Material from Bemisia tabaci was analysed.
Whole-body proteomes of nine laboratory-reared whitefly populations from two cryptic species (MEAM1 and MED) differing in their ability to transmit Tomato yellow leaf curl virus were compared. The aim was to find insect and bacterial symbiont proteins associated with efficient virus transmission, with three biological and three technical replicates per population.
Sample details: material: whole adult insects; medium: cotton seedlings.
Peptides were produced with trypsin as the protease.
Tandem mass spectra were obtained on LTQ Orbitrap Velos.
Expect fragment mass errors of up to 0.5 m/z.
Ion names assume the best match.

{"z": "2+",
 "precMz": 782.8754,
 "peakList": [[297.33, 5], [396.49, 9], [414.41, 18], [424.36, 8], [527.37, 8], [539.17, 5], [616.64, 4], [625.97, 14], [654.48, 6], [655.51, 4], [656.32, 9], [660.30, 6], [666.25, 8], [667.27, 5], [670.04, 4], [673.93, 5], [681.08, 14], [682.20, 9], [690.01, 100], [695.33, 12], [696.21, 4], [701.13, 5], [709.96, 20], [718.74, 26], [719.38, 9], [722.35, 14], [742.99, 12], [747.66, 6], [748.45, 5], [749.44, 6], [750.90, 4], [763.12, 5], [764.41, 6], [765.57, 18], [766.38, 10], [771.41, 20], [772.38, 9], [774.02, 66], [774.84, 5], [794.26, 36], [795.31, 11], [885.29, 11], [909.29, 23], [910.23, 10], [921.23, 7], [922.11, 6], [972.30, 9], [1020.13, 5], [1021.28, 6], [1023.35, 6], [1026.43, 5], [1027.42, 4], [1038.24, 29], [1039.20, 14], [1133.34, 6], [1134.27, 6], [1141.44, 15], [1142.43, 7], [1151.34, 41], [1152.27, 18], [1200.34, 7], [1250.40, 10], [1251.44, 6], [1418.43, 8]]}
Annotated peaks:
y4: 539.17
y5 +R: 695.33
y6 +V: 794.26
y7 +D: 909.29
y8 +E: 1038.24
y9 +L: 1151.34
y10 +V: 1250.40
y10²⁺: 625.97
y11²⁺ +K: 690.01
b5: 527.37
b6 +E: 656.32
b7 +D: 771.41
b9 +VR: 1026.43
b10 +D: 1141.44
b12 +C[Methylthio]Q: 1418.43
b12²⁺: 709.96
y8-NH3: 1021.28
y9-H2O: 1133.34
y9-NH3: 1134.27
precursor-H2O²⁺: 774.02
y5 13C: 696.21
b7 13C: 772.38
y6 13C: 795.31
y7 13C: 910.23
b9 13C: 1027.42
y8 13C: 1039.20
b10 13C: 1142.43
y9 13C: 1152.27
y10 13C: 1251.44
Proposed peptides:
1. ADKVLEDVRDC[Methylthio]QK	very high
Chemical formula: C63H109N19O23S2
Theoretical neutral mass: 1563.7385 Da
Mass error: -1.4 ppm
Cleavages seen: 10 of 12
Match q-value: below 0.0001
Observed mass: 1563.736 Da
Residues whose order the peaks leave open: A1-D2, C11-Q12